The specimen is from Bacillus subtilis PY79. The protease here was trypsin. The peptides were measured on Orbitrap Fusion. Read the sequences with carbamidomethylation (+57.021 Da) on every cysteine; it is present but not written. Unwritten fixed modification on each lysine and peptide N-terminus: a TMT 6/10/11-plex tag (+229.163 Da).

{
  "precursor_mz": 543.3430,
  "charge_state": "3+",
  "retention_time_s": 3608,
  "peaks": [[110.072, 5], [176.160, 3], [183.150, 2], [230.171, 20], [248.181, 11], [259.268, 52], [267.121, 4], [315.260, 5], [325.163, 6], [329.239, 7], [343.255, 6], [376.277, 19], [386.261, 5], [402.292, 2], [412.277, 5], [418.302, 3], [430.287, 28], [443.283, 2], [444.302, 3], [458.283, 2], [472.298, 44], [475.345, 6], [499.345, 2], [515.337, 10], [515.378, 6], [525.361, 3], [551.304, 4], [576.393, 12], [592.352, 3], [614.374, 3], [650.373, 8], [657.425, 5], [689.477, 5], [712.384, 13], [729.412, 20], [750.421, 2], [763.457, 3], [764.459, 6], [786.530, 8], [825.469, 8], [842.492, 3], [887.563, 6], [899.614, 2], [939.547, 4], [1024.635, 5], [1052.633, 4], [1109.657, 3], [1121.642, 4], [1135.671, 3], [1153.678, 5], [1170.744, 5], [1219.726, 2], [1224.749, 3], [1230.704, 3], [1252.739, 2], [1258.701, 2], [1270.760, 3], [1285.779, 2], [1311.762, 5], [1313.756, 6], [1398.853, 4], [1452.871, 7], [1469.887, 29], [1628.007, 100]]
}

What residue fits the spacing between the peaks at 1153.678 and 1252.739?
Measured gap 99.061 versus residue mass 99.068: a match to valine (V).

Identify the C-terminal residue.
Lysine, symbol K.

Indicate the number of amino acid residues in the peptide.
Its length is 10 residues.

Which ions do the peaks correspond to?
376.277 y1 +K
475.345 y2 +V
576.393 y3 +T
689.477 y4 +L
786.530 y5 +P
899.614 y6 +L
1170.744 y8 +RD
1285.779 y9 +D
343.255 b1 +I
458.283 b2 +D
729.412 b4 +RD
842.492 b5 +L
939.547 b6 +P
1052.633 b7 +L
1153.678 b8 +T
1252.739 b9 +V
712.384 b4-NH3
825.469 b5-NH3
1135.671 b8-H2O
315.260 a1
430.287 a2
1024.635 a7
1224.749 a9
230.171 tag ion

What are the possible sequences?
IDRDLPLTVK 99%
Probable second peptide in the scan: TGYVLLSASEK [z=3] - b3 551.304, y3 592.352, b4 650.373, y5 750.421, b5 763.457, b9 1121.642